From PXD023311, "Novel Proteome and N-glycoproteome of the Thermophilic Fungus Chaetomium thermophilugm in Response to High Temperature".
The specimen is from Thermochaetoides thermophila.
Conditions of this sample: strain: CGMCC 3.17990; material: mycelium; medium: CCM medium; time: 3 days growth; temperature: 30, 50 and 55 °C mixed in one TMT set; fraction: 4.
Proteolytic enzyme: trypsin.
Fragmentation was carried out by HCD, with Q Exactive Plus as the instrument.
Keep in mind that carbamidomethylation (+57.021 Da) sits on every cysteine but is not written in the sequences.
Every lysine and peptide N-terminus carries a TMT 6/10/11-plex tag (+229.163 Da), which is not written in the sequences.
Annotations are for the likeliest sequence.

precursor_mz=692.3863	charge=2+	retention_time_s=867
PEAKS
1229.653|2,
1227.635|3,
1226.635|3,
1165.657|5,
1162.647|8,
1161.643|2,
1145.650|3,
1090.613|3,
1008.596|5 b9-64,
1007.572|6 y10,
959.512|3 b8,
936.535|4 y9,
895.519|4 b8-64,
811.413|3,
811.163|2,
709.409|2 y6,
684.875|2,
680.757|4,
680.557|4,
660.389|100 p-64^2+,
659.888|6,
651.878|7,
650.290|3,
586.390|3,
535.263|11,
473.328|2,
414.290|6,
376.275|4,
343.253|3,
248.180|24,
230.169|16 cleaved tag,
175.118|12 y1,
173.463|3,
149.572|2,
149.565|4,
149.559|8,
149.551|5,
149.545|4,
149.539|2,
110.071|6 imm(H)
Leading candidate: M(+15.99)AGGIGLNIHR
Probability: 90%
Mods: oxidation on M1
Monoisotopic mass: 1382.7655 Da
Precursor error: -5.4 ppm
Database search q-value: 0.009
Protein match: Ribonucleoside-diphosphate reductase (CTHT_0007080, G0RYL1)
Position in protein: 244-254
Protein's organism: Chaetomium thermophilum
Neutral mass: 1382.758 Da